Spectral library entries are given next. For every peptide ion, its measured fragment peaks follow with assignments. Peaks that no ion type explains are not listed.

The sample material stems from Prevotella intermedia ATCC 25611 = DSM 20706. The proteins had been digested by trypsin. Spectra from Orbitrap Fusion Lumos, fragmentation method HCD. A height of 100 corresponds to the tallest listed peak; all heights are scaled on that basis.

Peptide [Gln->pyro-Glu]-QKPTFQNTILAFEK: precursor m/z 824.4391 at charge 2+
120.080	37	immonium F
129.102	63	y1-18
130.086	16	y1-17
147.112	52	y1
171.112	22	internal-PT-28
181.097	19	internal-PT-18
199.108	23	internal-PT
219.113	11	internal-AF
222.123	10	b2-18
240.134	57	b2
258.145	49	y2-18
276.155	61	y2
277.119	10	internal-FE
309.192	11	a3
328.165	15	internal-PTF-18
332.197	9	internal-LAF
337.187	11	b3
346.175	16	internal-PTF
420.222	11	b4-18
423.223	62	y3
438.235	12	b4
464.730	7	b8(2+)
474.234	16	internal-PTFQ
494.260	65	y4
557.308	13	a5
585.304	13	b5
588.277	10	internal-PTFQN
607.345	55	y5
696.369	12	y12-17(2+)
704.875	65	y12(2+)
705.378	100	y12(2+)+i
713.363	11	b6
720.428	15	y6
815.934	11	p-17(2+)
816.428	13	p-17(2+)+i
821.475	16	y7
928.455	11	b8
935.517	49	y8
1041.536	19	b9
1045.559	9	y9-18
1046.550	24	y9-17
1063.575	44	y9
1210.644	37	y10
1311.688	14	y11
1408.740	13	y12
1409.745	16	y12+i
Assignment confidence: confident, 99%

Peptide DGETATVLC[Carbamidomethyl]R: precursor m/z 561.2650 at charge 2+
86.096	11	immonium L/I
102.055	15	immonium E
145.060	12	a2
155.081	4	internal-TA-18
173.055	25	b2
173.091	4	internal-TA
175.118	13	y1
187.071	7	internal-GE
274.103	11	a3
284.087	6	b3-18
302.098	30	b3
318.122	4	y2-17
335.149	17	y2
375.151	4	a4
385.135	15	b4-18
401.714	3	y7-18(2+)
403.145	11	b4
431.207	4	y3-17
448.232	48	y3
456.172	13	b5-18
474.181	4	b5
547.301	38	y4
557.220	7	b6-18
648.348	100	y5
656.285	4	b7-18
701.376	4	y6-18
719.385	78	y6
802.421	8	y7-18
820.432	66	y7
931.458	4	y8-18
949.474	7	y8
1006.499	5	y9
Assignment confidence: confident, 99%